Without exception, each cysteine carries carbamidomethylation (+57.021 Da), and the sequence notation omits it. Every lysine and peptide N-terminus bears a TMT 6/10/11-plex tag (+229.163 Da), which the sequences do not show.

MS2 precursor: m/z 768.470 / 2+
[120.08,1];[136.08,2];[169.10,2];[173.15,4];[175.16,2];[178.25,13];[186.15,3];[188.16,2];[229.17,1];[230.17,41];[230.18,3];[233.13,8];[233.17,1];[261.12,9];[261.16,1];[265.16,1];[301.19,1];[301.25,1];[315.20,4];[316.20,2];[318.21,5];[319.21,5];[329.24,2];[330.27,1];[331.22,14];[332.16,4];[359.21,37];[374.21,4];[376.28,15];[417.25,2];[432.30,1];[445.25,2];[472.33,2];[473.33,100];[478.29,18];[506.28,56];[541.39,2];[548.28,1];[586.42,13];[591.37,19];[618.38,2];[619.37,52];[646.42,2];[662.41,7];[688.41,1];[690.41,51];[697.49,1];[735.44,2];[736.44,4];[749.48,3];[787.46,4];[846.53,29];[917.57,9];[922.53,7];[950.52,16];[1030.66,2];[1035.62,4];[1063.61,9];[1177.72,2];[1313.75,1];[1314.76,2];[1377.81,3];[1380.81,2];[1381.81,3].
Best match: EFLAPYLPK, 0.99
Formula: C70[13C]8H120N12[15N]2O17; Matched intensity: 87%; Bond coverage: 8 of 8; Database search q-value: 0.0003; Observed mass: 1534.925 Da
Interpreted peaks: 120.08 (imm(F)), 136.08 (imm(Y)), 169.10 (int(AP)), 230.17 (cleaved tag), 233.13 (int(PY-CO)), 233.17 (int(FL-CO)), 261.12 (int(PY)), 261.16 (int(FL)), 331.22 (a1), 332.16 (int(APY)), 359.21 (b1), 374.21 (int(PYL)), 376.28 (y1), 445.25 (int(LAPY)), 473.33 (y2), 478.29 (a2), 506.28 (b2), 586.42 (y3), 591.37 (a3), 619.37 (b3), 662.41 (a4), 690.41 (b4), 749.48 (y4), 787.46 (b5), 846.53 (y5), 917.57 (y6), 922.53 (a6), 950.52 (b6), 1030.66 (y7), 1035.62 (a7), 1063.61 (b7), 1177.72 (y8)

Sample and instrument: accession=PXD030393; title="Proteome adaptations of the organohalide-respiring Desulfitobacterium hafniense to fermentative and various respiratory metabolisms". Species sampled: Desulfitobacterium hafniense DCB-2. Sample details: strain: DCB-2; material: cells; extract: OFF-Gel peptide fraction; fraction: 07. Protein cleavage by trypsin. The fragmentation method was HCD, and the measurements were made on Orbitrap Fusion Lumos.